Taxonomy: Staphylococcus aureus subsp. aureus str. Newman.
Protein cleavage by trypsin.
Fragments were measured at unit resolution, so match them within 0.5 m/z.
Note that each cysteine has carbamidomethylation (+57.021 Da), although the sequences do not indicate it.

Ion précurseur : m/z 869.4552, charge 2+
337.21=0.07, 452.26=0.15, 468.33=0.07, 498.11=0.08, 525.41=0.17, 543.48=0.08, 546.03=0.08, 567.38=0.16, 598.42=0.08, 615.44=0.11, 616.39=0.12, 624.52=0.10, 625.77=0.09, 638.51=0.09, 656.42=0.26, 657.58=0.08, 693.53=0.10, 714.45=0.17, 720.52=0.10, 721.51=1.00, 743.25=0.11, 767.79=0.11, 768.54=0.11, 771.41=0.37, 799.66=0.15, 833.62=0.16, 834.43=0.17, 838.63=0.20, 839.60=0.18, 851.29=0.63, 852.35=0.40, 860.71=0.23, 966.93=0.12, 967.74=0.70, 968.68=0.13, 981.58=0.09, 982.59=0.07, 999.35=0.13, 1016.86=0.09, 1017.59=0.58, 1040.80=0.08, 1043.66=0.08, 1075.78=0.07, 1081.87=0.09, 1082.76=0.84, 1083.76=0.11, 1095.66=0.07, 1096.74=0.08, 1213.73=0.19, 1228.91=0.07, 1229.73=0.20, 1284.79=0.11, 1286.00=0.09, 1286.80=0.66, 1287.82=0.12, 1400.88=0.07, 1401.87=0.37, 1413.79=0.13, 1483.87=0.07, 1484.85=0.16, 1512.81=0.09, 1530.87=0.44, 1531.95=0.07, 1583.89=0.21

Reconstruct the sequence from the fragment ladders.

A precursor at m/z 869.4552 with charge 2+ means a neutral mass of 1736.896 Da.

From a start of water plus a proton (19.018), the y ions read from the C-terminal end:
y? 525.41: +506.39 = a gap, left open
y? 624.52: +99.11 = V
y? 721.51: +96.99 = P
y? 967.74: +246.23 = possibly D + M, or F + V, or M(+15.99) + V (order not shown)
y? 1082.76: +115.02 = D
y? 1229.73: +146.97 = F
y? 1286.80: +57.07 = G
y? 1401.87: +115.07 = D
y? 1530.87: +129.00 = E
Final y -> MH+: 207.03 = a gap, left open

b-ion series, N-terminus onward, starting at 1.007 (a proton):
b? 337.21: +336.20 = a gap, left open
b? 452.26: +115.05 = D
b? 656.42: +204.16 = possibly F + G, or G + M(+15.99) (order not shown)
b? 771.41: +114.99 = D
b? 1017.59: +246.18 = possibly D + M, or F + V, or M(+15.99) + V (order not shown)
b? 1213.73: +196.14 = possibly P + V (order not shown)
b? 1284.79: +71.06 = A
b? 1413.79: +129.00 = E
b? 1484.85: +71.06 = A
b? 1583.89: +99.04 = V
From the end of the b ladder to the whole peptide (MH+, less water): 136.00 = a gap, left open

Putting the steps together: [gap 207.03]EDGFD[gap 246.18]PVAEAV[gap 136.00]. This is not a full sequence.

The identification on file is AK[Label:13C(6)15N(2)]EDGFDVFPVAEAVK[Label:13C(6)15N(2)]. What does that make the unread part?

- AK[Label:13C(6)15N(2)]: calculated 207.146, observed 207.03
- VF: calculated 246.137, observed 246.18
- K[Label:13C(6)15N(2)]: calculated 136.109, observed 136.00
Total: 1736.896 Da calculated, 1736.896 Da from the precursor.

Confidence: very high
Fragment ions: b3+ at 337.21 | b4+ at 452.26 | y5+ at 525.41 | b11-H2O++ at 598.42 | y11++ at 615.44 | y6+ at 624.52 | b6-H2O+ at 638.51 | b6+ at 656.42 | b6+ isotope at 657.58 | y7+ at 721.51 | b7+ at 771.41 | prec-H2O++ at 860.71 | y9+ at 967.74 | y9+ isotope at 968.68 | b9+ at 1017.59 | y10+ at 1082.76 | y10+ isotope at 1083.76 | b11+ at 1213.73 | y11+ at 1229.73 | b12+ at 1284.79 | y12+ at 1286.80 | y12+ isotope at 1287.82 | y13+ at 1401.87 | b13+ at 1413.79 | b14+ at 1484.85 | y14-H2O+ at 1512.81 | y14+ at 1530.87 | y14+ isotope at 1531.95 | b15+ at 1583.89